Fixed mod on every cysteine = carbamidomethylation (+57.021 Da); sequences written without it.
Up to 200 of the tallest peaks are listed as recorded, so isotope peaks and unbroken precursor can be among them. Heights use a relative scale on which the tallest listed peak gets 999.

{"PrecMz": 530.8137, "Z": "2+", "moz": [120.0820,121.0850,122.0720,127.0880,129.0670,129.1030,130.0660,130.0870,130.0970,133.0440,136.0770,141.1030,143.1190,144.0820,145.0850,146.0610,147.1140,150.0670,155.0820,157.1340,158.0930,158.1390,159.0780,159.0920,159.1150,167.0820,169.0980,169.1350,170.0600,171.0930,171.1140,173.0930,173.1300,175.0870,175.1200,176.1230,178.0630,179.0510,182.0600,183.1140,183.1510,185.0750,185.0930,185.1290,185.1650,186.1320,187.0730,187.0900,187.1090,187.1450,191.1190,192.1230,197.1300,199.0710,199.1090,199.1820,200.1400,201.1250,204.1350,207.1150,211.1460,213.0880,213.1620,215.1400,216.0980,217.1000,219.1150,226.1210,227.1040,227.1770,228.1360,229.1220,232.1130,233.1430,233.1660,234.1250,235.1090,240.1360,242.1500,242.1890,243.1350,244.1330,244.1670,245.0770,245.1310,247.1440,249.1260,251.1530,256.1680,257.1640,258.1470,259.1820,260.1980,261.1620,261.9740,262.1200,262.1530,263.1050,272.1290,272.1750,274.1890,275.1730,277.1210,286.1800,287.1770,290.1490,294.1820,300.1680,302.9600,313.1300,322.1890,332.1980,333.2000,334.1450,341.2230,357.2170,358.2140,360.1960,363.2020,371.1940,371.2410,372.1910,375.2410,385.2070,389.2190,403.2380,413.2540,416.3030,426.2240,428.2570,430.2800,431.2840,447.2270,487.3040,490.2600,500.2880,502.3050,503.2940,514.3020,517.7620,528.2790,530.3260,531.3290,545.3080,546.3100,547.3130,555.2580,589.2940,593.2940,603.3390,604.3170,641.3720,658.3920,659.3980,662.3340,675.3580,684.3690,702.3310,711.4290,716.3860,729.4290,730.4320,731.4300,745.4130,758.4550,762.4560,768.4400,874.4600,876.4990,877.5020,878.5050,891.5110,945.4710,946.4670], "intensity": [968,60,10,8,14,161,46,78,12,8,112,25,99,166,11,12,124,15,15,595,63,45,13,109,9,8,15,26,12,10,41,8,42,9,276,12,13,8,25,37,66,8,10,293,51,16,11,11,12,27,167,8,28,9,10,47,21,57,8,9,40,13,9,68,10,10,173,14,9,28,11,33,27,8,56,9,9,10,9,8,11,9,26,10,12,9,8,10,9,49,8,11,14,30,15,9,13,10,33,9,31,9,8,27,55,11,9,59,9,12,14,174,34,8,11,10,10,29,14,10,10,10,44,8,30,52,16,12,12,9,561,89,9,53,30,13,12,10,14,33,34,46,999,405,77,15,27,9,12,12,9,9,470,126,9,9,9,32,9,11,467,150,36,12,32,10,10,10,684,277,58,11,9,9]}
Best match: AIFAIDGVVR (99%)
Monoisotopic mass: 1059.6077 Da
Error: +4.9 ppm
Share of listed intensity explained: 63%
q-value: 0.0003
Matched peaks: 175.1200 = y1, 274.1890 = y2, 430.2800 = y4, 545.3080 = y5, 658.3920 = y6, 729.4290 = y7, 876.4990 = y8, 185.1290 = b2, 332.1980 = b3, 403.2380 = b4, 158.0930 = y1-NH3, 257.1640 = y2-NH3, 413.2540 = y4-NH3, 528.2790 = y5-NH3, 641.3720 = y6-NH3, 157.1340 = a2, 375.2410 = a4, 191.1190 = FA-CO internal, 201.1250 = ID-CO internal, 219.1150 = FA internal, 229.1220 = ID internal, 233.1660 = IF-CO internal, 256.1680 = GVV internal, 261.1620 = IF internal, 371.1940 = DGVV internal, 447.2270 = FAID internal, 120.0820 = immonium F, 121.0850 = immonium F isotope, 158.1390 = a2 isotope, 176.1230 = y1 isotope, 186.1320 = b2 isotope, 192.1230 = FA-CO internal isotope, 333.2000 = b3 isotope, 431.2840 = y4 isotope, 546.3100 = y5 isotope, 547.3130 = y5 2nd isotope, 659.3980 = y6 isotope, 730.4320 = y7 isotope, 731.4300 = y7 2nd isotope, 877.5020 = y8 isotope, 878.5050 = y8 2nd isotope

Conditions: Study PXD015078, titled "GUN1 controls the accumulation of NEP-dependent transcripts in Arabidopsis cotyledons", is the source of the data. This one is from Arabidopsis thaliana. Cleavage enzyme: trypsin. MS instrument: Q Exactive.